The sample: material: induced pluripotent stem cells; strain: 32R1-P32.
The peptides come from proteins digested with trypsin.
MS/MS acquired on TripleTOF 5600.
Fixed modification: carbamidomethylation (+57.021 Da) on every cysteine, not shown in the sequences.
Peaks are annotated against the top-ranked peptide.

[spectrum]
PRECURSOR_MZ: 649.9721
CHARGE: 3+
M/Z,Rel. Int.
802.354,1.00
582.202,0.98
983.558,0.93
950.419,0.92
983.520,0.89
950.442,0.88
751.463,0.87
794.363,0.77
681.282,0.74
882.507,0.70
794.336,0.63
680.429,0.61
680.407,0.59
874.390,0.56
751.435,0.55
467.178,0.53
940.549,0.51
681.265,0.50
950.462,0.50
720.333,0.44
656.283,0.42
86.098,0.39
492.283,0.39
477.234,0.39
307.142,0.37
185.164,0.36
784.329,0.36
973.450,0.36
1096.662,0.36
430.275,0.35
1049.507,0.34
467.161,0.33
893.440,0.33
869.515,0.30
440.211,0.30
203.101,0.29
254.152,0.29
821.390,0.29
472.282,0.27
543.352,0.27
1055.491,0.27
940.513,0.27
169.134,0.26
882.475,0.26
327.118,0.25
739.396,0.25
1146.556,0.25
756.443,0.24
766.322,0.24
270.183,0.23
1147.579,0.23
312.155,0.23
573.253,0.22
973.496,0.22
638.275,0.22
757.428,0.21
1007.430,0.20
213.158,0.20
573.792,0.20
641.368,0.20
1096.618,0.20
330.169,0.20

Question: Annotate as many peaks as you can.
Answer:
ion	m/z
y2	307.142
y3	467.178
y4	582.202
y5	681.265
y6	794.363
y8	950.442
y9	1049.507
y10	1146.556
y10++	573.792
b3	330.169
b5	573.253
b7	802.354
b10	1055.491
b3-H2O	312.155
b4-H2O	440.211
b6-H2O	656.283
internal GVL	270.183
imm(L/I)	86.098

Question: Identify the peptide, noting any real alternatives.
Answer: ESLQDTQPVGVLVDCCK, confident, 99%

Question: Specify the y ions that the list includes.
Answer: y2, y3, y4, y5, y6, y8, y9 and y10.

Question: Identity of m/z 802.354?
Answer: Identity of m/z 802.354: b7 - the first 7 residues (ESLQDTQ), charge 1+.

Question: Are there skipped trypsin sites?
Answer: There are none.

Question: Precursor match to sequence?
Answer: With a calculated m/z of 649.9765, the error comes to -6.8 ppm.